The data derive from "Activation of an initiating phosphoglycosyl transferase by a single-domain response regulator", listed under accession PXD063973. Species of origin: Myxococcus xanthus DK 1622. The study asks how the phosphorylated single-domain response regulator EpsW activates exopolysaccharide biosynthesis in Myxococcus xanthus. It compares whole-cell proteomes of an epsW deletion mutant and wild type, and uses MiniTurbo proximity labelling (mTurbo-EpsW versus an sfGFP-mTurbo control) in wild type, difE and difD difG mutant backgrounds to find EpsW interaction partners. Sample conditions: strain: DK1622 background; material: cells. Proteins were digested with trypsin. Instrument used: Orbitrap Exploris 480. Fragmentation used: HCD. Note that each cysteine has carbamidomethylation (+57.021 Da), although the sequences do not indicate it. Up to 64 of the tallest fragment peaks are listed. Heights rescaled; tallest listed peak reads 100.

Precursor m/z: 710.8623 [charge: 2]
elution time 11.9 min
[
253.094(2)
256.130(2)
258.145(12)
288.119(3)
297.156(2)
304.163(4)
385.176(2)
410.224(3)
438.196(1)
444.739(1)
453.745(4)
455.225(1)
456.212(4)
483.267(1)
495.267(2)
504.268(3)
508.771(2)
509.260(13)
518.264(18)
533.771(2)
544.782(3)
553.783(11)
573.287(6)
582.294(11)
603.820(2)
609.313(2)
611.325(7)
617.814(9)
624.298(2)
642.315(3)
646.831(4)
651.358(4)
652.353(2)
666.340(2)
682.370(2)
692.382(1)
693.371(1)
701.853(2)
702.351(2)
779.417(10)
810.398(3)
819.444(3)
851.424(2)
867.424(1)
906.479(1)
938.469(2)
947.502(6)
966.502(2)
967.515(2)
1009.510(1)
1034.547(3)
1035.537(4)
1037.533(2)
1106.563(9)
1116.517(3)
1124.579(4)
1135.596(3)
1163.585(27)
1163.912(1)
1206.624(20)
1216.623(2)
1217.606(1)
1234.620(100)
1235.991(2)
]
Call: GAPASARPAPASEAPA [0.99]
Elemental formula: C60H97N19O21
Calculated mass: 1419.7106 Da
Precursor error: -0.4 ppm
Bonds covered: 11 of 15
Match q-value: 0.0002
Protein: General secretion pathway protein E, N-terminal domain protein (MXAN_4667, Q1D3E0)
Position in protein: 184-199
Taxon: Myxococcus xanthus
Order not shown by the fragments: G1-A2, P3-A4, P8-A9, P10-A11
Fragment matches:
ion	m/z
y3	258.145
y7	642.315
y9	810.398
y10	966.502
y11	1037.533
y12	1124.579
y14++	646.831
b4	297.156
b6	455.225
b7	611.325
b9	779.417
b11	947.502
b12	1034.547
b13	1163.585
b13++	582.294
b14	1234.620
b14++	617.814
b15++	666.340
y5-H2O	456.212
y7-H2O	624.298
y12-H2O	1106.563
y12-H2O++	553.783
b12-H2O++	508.771
b12-NH3++	509.260
b13-H2O++	573.287
a14	1206.624
parent-H2O++	701.853
parent-NH3++	702.351
internal PAS	256.130
internal ASE	288.119
internal PASAR	483.267